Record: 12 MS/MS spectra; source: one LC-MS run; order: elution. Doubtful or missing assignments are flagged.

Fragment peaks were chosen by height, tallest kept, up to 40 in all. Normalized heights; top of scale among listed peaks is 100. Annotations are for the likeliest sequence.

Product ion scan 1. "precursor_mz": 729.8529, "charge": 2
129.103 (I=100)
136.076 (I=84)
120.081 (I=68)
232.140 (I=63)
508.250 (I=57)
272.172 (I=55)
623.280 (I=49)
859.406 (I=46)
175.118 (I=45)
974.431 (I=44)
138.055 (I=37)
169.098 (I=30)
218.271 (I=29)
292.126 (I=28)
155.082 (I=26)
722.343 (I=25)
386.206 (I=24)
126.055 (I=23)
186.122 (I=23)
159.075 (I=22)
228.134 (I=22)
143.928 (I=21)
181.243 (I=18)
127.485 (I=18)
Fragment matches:
120.081	F immonium
159.075	b2
175.118	y1
228.134	IN internal
232.140	y2
386.206	b4
508.250	y4
623.280	y5
722.343	y6
859.406	y7
974.431	y8
Best candidate: TGINVDHVDFEGR (prob. 99%)

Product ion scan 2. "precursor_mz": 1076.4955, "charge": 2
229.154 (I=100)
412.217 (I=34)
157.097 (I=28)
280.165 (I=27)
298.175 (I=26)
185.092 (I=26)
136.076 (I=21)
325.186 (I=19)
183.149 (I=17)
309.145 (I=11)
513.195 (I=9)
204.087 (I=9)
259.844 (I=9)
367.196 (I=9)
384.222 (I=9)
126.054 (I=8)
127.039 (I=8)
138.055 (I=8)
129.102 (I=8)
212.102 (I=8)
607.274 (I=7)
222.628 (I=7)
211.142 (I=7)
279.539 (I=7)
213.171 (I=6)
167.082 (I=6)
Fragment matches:
136.076	Y immonium
157.097	a2
167.082	b2-H2O
185.092	b2
212.102	NP internal
229.154	y2
280.165	b3-H2O
298.175	b3
325.186	y3-H2O
384.222	a4
412.217	b4
513.195	PDAND internal
607.274	b6-NH3
Best candidate: SPLNPDANDQKDYSYTNPL (prob. 60%); alternatively none of these (prob. 40%)

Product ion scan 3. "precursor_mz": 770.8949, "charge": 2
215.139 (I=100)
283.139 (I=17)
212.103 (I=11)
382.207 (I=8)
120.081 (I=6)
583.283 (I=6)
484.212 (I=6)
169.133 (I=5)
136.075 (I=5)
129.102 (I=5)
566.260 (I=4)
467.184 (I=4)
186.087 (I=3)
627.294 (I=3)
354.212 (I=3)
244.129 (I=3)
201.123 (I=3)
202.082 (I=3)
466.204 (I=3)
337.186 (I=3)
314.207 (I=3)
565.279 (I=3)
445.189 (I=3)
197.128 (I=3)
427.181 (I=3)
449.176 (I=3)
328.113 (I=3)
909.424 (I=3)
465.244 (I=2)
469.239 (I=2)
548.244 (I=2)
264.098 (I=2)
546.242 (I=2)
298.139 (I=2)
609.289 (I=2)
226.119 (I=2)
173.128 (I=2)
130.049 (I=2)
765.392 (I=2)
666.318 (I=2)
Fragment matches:
173.128	SL-CO internal
186.087	NA internal
197.128	y2-H2O
201.123	SL internal
202.082	b2
212.103	NP internal
215.139	y2
283.139	PNA internal
314.207	y3
382.207	PNAV internal
445.189	SLED internal
466.204	b5-H2O
467.184	b5-NH3
469.239	PNAVS internal
484.212	b5
566.260	b6-NH3
583.283	b6
765.392	b8-H2O
Best candidate: SNPNAVSLEDTVVPV (prob. 90%)

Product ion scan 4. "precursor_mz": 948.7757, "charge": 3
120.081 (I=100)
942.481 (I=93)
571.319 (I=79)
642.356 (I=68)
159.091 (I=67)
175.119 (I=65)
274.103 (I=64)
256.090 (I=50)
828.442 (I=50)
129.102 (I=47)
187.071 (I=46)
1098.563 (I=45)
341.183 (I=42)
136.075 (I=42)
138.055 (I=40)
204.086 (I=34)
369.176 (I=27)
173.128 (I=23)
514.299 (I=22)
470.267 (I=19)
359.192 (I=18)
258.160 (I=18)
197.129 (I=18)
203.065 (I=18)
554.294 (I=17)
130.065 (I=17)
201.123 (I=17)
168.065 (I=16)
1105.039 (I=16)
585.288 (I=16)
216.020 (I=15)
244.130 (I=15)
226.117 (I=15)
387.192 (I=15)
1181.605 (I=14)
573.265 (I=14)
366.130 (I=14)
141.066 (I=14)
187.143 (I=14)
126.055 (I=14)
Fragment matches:
159.091	W immonium
173.128	SI-CO internal
175.119	y1
187.071	b2
201.123	SI internal
203.065	DS internal
226.117	AGP internal
256.090	b3-H2O
274.103	b3
359.192	a4
369.176	b4-H2O
387.192	b4
514.299	y4
554.294	y5-NH3
571.319	y5
573.265	b5
642.356	y6
828.442	y7
942.481	y8
1098.563	y10
1181.605	y11-CH4SO
Best candidate: ADSIWVNDRDANNQM[Oxidation]GVNWAGPIER (prob. 90%)

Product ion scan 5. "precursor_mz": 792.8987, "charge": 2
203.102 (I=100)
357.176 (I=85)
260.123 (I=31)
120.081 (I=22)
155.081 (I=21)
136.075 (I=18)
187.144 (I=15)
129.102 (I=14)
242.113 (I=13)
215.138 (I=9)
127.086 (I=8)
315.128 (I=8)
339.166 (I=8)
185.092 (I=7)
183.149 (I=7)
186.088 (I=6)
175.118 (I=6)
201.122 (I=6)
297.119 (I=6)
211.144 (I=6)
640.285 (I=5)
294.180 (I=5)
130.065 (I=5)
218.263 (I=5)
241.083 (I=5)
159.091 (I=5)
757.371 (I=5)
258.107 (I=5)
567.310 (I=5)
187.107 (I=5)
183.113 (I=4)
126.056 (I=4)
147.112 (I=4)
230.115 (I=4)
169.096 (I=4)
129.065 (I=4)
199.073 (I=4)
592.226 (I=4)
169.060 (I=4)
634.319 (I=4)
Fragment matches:
120.081	F immonium
127.086	PG-CO internal
155.081	PG internal
183.149	PL-CO internal
185.092	y2-H2O
186.088	GQ internal
187.144	a2
203.102	y2
211.144	PL internal
215.138	b2
230.115	QE-CO internal
242.113	y3-H2O
258.107	QE internal
260.123	y3
297.119	EGQ-H2O internal
315.128	EGQ internal
339.166	y4-H2O
357.176	y4
567.310	y6
640.285	b6-H2O
757.371	b7
Best candidate: TIEGQEVNFPLPGPS (prob. 90%)

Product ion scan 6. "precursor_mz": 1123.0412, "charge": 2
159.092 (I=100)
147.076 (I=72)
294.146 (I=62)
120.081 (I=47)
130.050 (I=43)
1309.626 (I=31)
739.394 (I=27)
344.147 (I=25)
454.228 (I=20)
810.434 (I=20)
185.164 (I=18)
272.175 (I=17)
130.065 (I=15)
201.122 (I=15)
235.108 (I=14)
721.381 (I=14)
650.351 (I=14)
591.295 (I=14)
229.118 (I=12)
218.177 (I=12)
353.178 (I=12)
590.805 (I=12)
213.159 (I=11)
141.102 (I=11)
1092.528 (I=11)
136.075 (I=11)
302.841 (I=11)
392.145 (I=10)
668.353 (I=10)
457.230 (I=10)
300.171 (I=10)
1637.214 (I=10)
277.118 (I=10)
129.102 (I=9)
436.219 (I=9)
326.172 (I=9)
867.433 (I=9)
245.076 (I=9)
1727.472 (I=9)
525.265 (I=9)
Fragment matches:
120.081	F immonium
130.050	y1-NH3
141.102	a2
147.076	y1
159.092	W immonium
185.164	IV-CO internal
201.122	VE-CO internal
213.159	IV internal
229.118	VE internal
245.076	ED internal
272.175	WI-CO internal
277.118	y2-NH3
294.146	y2
300.171	WI internal
344.147	VED internal
353.178	b4
392.145	y3-NH3
436.219	b5-H2O
454.228	b5
457.230	IVED internal
525.265	b6
721.381	b8-H2O
739.394	b8
810.434	b9
1092.528	b12-NH3
1309.626	b14
Best candidate: APSPTATLAGQNAEWIVEDFQ (prob. 90%)

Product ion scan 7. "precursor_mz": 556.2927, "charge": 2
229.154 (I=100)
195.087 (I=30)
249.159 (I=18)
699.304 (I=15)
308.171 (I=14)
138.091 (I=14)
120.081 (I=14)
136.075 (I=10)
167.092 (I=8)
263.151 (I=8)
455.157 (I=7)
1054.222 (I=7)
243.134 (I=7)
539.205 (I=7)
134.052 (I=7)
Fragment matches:
120.081	F immonium
167.092	a2
195.087	b2
229.154	y2
243.134	LE internal
308.171	b3
699.304	b6
Best candidate: GHLEFDLAPL (prob. 80%); alternatively none of these (prob. 20%)

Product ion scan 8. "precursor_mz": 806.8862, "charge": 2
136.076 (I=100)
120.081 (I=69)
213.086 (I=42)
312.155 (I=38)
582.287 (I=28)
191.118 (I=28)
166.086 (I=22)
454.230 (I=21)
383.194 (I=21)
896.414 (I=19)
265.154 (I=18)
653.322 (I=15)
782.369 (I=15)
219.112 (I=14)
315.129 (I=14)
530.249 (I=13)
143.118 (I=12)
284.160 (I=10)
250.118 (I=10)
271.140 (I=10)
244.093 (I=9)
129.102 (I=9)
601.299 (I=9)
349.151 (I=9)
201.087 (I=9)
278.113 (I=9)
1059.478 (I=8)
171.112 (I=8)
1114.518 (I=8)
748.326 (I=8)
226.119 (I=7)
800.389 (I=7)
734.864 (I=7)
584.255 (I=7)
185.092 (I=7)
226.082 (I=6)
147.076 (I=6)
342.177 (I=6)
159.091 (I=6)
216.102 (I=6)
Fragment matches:
120.081	F immonium
136.076	Y immonium
143.118	VA-CO internal
166.086	y1
171.112	VA internal
185.092	PD-CO internal
191.118	a2
201.087	AE internal
213.086	PD internal
219.112	b2
226.082	EN-H2O internal
244.093	EN internal
250.118	NY-CO internal
265.154	y2
271.140	AAQ internal
278.113	NY internal
312.155	PDV internal
315.129	AEN internal
342.177	AAQA internal
349.151	NYA internal
383.194	PDVA internal
454.230	PDVAA internal
582.287	PDVAAQ internal
601.299	b6
800.389	b8
1114.518	b11
Best candidate: AFPDVAAQAENYAVF (prob. 85%); alternatively none of these (prob. 15%)

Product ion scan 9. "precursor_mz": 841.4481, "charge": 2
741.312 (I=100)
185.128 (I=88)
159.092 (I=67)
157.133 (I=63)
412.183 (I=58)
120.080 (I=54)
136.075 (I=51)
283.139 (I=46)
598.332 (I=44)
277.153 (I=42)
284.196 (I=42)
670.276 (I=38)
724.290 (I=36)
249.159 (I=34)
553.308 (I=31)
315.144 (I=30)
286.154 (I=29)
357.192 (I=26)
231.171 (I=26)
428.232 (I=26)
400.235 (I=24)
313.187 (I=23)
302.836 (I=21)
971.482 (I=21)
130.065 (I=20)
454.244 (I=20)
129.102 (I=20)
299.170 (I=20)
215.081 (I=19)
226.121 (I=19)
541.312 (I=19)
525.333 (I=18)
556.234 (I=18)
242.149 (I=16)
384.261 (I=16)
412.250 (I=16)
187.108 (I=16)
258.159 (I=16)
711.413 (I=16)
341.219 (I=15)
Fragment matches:
157.133	a2
159.092	W immonium
185.128	b2
231.171	y2
242.149	AGL internal
283.139	PGQ internal
284.196	b3
299.170	NAL internal
315.144	WAG internal
357.192	VWA internal
412.183	PGQE internal
428.232	WAGL internal
541.312	b5
556.234	PGQESG internal
598.332	b6
711.413	b7
971.482	y10
Best candidate: AIVWAGLPGQESGNALV (prob. 85%); alternatively none of these (prob. 15%)

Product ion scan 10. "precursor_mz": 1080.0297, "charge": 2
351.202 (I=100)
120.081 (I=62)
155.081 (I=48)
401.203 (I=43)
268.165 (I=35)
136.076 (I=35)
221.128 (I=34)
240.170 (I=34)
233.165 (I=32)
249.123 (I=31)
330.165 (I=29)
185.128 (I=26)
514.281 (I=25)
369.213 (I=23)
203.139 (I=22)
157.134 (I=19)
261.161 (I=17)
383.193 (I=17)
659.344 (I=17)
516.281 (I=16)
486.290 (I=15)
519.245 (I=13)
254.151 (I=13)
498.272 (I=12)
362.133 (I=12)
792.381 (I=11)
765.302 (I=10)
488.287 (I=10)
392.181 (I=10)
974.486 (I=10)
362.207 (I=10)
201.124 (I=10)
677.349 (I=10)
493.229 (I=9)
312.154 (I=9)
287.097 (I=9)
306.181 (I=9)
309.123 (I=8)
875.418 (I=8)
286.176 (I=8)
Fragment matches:
120.081	F immonium
136.076	Y immonium
157.134	a2
185.128	b2
203.139	y2
268.165	b3-H2O
286.176	b3
287.097	NGD internal
312.154	LTD-H2O internal
330.165	LTD internal
362.207	ITF internal
369.213	PGIT internal
383.193	b4-H2O
392.181	DLY internal
401.203	b4
486.290	a5
493.229	TDLY internal
514.281	b5
516.281	PGITF internal
659.344	b6-H2O
677.349	b6
792.381	b7
875.418	b8-H2O
974.486	b9-H2O
Best candidate: ALTDLYDTVNGDYPGITFIA (prob. 90%)

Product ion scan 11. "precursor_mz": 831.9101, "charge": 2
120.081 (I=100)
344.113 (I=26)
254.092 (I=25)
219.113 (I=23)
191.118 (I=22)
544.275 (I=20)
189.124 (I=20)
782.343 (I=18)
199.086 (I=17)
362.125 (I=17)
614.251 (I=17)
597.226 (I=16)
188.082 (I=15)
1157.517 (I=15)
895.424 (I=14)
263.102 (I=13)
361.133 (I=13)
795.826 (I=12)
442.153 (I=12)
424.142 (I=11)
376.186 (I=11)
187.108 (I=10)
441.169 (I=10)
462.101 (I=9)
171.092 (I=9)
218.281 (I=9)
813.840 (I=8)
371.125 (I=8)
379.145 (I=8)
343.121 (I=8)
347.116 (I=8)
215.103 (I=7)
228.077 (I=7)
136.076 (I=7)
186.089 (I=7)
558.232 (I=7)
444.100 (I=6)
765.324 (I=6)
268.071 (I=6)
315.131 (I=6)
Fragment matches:
120.081	F immonium
186.089	b3
189.124	y2
315.131	GGAE internal
376.186	LFD internal
544.275	PALFD internal
597.226	b8-NH3
614.251	b8
765.324	b10-NH3
782.343	b10
895.424	b11
1157.517	b13
Best candidate: AGGAEGGNPALFDVAFAV (prob. 90%)

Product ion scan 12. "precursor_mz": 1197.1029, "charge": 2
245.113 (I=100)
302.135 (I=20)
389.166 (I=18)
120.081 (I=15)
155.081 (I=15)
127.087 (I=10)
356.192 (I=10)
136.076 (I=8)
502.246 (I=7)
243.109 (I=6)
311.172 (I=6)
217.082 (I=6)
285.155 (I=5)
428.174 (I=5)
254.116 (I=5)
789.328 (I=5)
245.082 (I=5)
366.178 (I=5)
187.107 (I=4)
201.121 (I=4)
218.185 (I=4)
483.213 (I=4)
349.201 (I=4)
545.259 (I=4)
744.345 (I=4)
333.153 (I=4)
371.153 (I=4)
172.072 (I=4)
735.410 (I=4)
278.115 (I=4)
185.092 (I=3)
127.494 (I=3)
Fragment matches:
120.081	F immonium
127.087	GP-CO internal
136.076	Y immonium
155.081	GP internal
172.072	NG internal
201.121	IS internal
217.082	DT internal
243.109	GNA internal
245.113	y2
254.116	b3-H2O
278.115	NY internal
285.155	LNG internal
302.135	y3
333.153	AFN internal
356.192	LGNA internal
371.153	y4-H2O
389.166	y4
502.246	y5
545.259	b6
744.345	y8
789.328	b8-NH3
Best candidate: VGDTTAFNYGLLNGLLGNAISGPE (prob. 75%); alternatively VGDTTAFNYGILNGLLGNAISGPE (prob. 15%)
The I/L forms fit the peaks equally well.

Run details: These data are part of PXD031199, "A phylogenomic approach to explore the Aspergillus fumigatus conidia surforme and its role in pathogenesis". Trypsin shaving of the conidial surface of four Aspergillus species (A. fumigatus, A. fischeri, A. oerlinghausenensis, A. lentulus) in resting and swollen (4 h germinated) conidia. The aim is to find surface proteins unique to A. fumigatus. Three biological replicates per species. Conditions of this sample: material: conidial surface peptides (trypsin shaving); medium: potato dextrose agar. Proteolysis was carried out with trypsin. MS instrument: Q Exactive HF.